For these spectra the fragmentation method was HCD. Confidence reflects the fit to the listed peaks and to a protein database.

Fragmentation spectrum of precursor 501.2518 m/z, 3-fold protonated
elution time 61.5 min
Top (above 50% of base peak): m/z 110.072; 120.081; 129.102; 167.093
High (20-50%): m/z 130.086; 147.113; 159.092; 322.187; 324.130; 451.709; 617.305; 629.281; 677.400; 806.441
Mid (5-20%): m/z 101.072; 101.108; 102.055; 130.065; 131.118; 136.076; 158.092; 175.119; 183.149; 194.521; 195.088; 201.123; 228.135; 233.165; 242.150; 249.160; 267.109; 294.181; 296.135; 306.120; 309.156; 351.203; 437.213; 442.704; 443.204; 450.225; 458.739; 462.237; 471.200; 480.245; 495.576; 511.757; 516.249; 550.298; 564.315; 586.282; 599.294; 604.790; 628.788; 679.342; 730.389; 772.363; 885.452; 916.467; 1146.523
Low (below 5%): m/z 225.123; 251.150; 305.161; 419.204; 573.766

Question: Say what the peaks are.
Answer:
y1 +K	147.113
y2 +F	294.181
y3 +G	351.203
y4 +E	480.245
y5 +H	617.305
y5²⁺	309.156
y6 +L	730.389
y7 +W	916.467
y7²⁺	458.739
y8²⁺ +D	516.249
y9 +N[+0.9840]	1146.523
y9²⁺	573.766
b5	586.282
b6 +W	772.363
b7 +L	885.452
b8²⁺ +H	511.757
b10²⁺ +EG	604.790
y1-H2O	129.102
y1-NH3	130.086
y4-H2O	462.237
y5-H2O	599.294
y7-NH3²⁺	450.225
y10-H2O²⁺	628.788
y10-NH3²⁺	629.281
a1	101.108
prec-NH3³⁺	495.576
VQ internal	228.135
LH internal	251.150
HE internal	267.109
HEG-H2O internal	306.120
HEG internal	324.130
LHEG internal	437.213
HEGF internal	471.200
immonium Q	101.072
immonium E	102.055
immonium H	110.072
immonium F	120.081
immonium W	159.092

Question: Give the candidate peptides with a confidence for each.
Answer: KVQN[+0.9840]DWLHEGFK (confidence 0.98)

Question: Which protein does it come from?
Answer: Guanylate-binding protein 6 (GBP6, Q6ZN66), residues 554 to 565.

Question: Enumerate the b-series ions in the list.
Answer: b5, b6, b7, b8 and b10.

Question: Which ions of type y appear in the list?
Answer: y1, y2, y3, y4, y5, y6, y7, y8 and y9.